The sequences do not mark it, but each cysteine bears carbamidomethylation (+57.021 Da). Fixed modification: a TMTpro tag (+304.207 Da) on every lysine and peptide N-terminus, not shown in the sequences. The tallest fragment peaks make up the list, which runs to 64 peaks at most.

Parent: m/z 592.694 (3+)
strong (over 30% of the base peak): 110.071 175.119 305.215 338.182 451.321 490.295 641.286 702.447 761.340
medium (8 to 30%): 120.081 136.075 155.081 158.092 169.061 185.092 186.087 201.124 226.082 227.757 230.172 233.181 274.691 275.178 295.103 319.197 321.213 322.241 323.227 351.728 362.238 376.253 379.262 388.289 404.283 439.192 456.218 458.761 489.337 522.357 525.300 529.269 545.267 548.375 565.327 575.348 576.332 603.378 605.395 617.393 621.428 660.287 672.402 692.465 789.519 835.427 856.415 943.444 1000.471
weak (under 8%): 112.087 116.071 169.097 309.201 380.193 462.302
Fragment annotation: y(1) (451.32), whole tag (305.22), y(2) (522.36), b(2) (489.34), b(1) (376.25), b(3) (617.39), y(5) (789.52), y(4) (692.47)
Leading candidate: ALQQNGAPGIAK
Conf.: 0.90
Calculated monoisotopic mass: 1775.0551 Da
Explained intensity: 18%
Cleavages seen: 7 of 11
From protein: Very long chain fatty acid elongase 1 (ELOVL1, Q9BW60)
Species: Homo sapiens
Residues whose order the peaks leave open: Q4-A7, G9-I10

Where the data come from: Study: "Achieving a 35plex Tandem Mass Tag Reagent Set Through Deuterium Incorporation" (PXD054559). The sample was taken from Homo sapiens. Sample conditions: material: cells. The protein sample was treated with trypsin for digestion. Which fragmentation method? HCD.